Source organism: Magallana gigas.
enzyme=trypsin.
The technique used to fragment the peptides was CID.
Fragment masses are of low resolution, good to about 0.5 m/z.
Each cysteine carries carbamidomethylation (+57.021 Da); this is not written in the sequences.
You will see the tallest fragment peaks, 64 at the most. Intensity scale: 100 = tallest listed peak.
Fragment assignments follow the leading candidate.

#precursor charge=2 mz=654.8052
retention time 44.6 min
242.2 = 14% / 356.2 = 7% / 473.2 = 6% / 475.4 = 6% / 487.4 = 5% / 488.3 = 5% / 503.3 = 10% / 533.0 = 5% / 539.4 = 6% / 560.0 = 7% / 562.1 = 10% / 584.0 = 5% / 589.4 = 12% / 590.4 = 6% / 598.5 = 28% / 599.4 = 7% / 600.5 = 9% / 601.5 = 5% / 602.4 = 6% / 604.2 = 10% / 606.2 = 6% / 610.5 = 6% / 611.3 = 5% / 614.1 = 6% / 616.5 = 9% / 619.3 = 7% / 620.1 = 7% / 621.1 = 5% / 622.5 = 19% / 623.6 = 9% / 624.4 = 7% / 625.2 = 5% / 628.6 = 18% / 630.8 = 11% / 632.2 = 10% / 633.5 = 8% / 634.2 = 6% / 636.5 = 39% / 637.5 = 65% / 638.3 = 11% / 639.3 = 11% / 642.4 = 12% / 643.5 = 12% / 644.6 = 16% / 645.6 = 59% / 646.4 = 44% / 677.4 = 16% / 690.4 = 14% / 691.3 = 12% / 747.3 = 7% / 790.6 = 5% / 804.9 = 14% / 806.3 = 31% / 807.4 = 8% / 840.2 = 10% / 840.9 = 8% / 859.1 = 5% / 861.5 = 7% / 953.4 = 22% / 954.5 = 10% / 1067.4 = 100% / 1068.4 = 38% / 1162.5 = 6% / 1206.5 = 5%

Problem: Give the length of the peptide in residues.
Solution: Length: 11 residues.

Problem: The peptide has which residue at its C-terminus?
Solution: Lysine, K.

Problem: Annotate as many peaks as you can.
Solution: y5 = 562.1; y6 +D = 677.4; y7 +E = 806.3; y8 +F = 953.4; y9 +N = 1067.4; y10(2+) +Q = 598.5; b2 +IQ = 242.2; b3 +N = 356.2; b4 +F = 503.3; b5 +E = 632.2; b6 +D = 747.3; b10 = 1162.5; y10-H2O(2+) = 589.4; a4 = 475.4; p-H2O(2+) = 645.6; y7 iso1 = 807.4; y8 iso1 = 954.5; y9 iso1 = 1068.4

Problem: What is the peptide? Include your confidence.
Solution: IQNFEDNSVDK
Estimated confidence: 99%